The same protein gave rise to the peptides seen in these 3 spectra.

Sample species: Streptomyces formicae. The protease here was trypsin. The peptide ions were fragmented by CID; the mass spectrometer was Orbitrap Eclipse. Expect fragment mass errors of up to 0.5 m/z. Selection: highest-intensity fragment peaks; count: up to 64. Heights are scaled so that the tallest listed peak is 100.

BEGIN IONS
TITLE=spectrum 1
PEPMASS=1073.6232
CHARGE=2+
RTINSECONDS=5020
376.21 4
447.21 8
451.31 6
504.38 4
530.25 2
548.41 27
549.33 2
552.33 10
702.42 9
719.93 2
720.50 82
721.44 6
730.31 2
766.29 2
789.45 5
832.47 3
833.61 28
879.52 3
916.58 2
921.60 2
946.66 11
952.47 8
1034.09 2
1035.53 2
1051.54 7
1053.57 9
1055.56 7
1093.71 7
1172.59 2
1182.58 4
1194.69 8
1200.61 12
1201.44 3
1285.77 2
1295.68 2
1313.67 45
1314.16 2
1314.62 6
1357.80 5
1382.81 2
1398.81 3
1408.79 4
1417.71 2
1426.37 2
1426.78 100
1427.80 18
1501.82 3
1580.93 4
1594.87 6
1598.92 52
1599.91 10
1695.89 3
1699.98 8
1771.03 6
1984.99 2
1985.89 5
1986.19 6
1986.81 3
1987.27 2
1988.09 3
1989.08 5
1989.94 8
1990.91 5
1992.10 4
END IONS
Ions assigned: 451.31 = y1+ +K[TMTpro], 552.33 = y2+ +T, 720.50 = y4+ +PA, 833.61 = y5+ +L, 946.66 = y6+ +I, 1093.71 = y7+ +F, 1194.69 = y8+ +T, 1357.80 = y9+ +Y, 1501.82 = y11+ +GS, 1598.92 = y12+ +P, 1699.98 = y13+ +T, 1771.03 = y14+ +A, 376.21 = b1+ +[TMTpro]-A, 447.21 = b2+ +A, 548.41 = b3+ +T, 702.42 = b5+ +PG, 789.45 = b6+ +S, 952.47 = b7+ +Y, 1053.57 = b8+ +T, 1200.61 = b9+ +F, 1313.67 = b10+ +I, 1426.78 = b11+ +L, 1594.87 = b13+ +PA, 1695.89 = b14+ +T, 1580.93 = y12-H2O+, 530.25 = b3-H2O+, 1035.53 = b8-H2O+, 1182.58 = b9-H2O+, 1295.68 = b10-H2O+, 1408.79 = b11-H2O+, 1172.59 = a9+, 1285.77 = a10+, 1398.81 = a11+, 549.33 = b3+ 13C, 721.44 = y4+ 13C, 1201.44 = b9+ 13C, 1599.91 = y12+ 13C
Top candidate: [TMTpro]-AATPGSYTFILPATK[TMTpro]
Estimated probability: 99%

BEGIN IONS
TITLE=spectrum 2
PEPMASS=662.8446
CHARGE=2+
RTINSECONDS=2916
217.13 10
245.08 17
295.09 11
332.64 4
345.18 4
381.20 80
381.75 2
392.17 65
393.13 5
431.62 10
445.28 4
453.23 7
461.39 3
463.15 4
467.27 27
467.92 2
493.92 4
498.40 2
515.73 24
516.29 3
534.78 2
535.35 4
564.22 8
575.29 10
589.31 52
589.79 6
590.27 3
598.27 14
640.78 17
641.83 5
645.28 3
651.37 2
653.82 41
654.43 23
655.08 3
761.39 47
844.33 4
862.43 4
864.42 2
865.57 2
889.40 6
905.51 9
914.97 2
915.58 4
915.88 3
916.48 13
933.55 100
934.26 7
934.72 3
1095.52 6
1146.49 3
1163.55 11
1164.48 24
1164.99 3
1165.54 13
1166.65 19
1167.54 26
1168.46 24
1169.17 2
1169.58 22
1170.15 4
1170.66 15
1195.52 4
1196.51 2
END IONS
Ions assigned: 295.09 = y2+ +FE, 392.17 = y3+ +P, 463.15 = y4+ +A, 564.22 = y5+ +T, 864.42 = y9+, 461.39 = b1+ +[TMTpro]-R, 589.31 = b3+ +GA, 761.39 = b5+ +GD, 381.20 = b5++, 862.43 = b6+ +T, 431.62 = b6++, 933.55 = b7+ +A, 467.27 = b7++, 515.73 = b8++ +P, 915.58 = b7-H2O+, 916.48 = b7-NH3+, 905.51 = a7+, 653.82 = p-H2O++, 393.13 = y3+ 13C
Top candidate: [TMTpro]-RGAGDTAPFE
Estimated probability: 99%

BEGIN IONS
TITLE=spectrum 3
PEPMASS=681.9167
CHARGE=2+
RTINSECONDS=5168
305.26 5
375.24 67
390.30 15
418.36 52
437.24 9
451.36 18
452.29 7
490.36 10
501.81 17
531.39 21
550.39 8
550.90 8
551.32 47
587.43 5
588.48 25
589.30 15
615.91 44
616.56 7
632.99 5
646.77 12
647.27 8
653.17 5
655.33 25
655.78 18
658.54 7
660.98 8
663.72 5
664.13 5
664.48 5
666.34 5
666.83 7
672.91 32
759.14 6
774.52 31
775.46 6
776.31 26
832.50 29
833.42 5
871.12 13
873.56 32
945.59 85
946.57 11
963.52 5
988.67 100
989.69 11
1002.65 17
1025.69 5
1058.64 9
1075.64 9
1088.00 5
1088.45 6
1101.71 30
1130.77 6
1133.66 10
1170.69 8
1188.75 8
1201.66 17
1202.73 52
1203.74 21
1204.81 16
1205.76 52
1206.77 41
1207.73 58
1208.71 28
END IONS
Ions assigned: 375.24 = y3+ +SIR, 490.36 = y4+ +D, 832.50 = y8+, 945.59 = y9+ +I, 418.36 = b1+ +[TMTpro]-I, 531.39 = b2+ +I, 588.48 = b3+ +G, 774.52 = b5+ +SV, 873.56 = b6+ +V, 988.67 = b7+ +D, 1075.64 = b8+ +S, 1188.75 = b9+ +I, 1170.69 = b9-H2O+, 390.30 = a1+, 672.91 = p-H2O++, 833.42 = y8+ 13C, 946.57 = y9+ 13C, 989.69 = b7+ 13C
Top candidate: [TMTpro]-IIGSVVDSIR
Estimated probability: 99%

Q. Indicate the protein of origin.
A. Putative YciO protein, TsaC/YrdC-like protein (KY5_0474, A0A291Q1M2).

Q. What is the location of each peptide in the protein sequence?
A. IIGSVVDSIR (16-25), AATPGSYTFILPATK (91-105), RGAGDTAPFE (197-206).

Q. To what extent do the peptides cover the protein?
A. 17% (35 of 206 residues).